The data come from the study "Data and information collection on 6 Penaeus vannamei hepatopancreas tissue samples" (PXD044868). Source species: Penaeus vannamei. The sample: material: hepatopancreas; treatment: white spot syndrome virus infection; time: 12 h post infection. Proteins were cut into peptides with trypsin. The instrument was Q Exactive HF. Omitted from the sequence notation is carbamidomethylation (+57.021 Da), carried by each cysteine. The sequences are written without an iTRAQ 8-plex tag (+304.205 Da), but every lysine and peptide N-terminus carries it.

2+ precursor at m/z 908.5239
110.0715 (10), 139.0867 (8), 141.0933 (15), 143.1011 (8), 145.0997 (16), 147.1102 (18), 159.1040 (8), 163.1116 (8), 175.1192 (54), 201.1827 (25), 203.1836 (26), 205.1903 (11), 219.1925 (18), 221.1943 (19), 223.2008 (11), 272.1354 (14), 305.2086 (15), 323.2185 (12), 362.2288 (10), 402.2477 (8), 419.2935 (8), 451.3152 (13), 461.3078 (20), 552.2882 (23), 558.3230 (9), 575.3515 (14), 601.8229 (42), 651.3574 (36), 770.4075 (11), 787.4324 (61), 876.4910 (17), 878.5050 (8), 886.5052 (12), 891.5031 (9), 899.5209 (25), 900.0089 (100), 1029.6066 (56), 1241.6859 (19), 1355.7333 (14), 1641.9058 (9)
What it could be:
1. RNPDGSTAVVILNR (confidence 0.99)
Modified residues: only the fixed ones | Precursor error: +3.5 ppm | Share of listed intensity explained: 63% | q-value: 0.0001 | Cleavage: one end was not made by the enzyme | Order taken from the database: P3-D4, G5-A8, L12-N13
Matched peaks: 175.12 [y1]; 272.14 [y2-NH3]; 402.25 [y3]; 461.31 [b1]; 552.29 [b8++]; 558.32 [b2-NH3]; 575.35 [b2]; 601.82 [b9++]; 651.36 [b10++]; 770.41 [b4-NH3]; 787.43 [b4]; 899.52 [p-H2O++]; 900.01 [p-NH3++]; 1029.61 [y10]; 1241.69 [y12]; 1355.73 [y13]; 1641.91 [b13]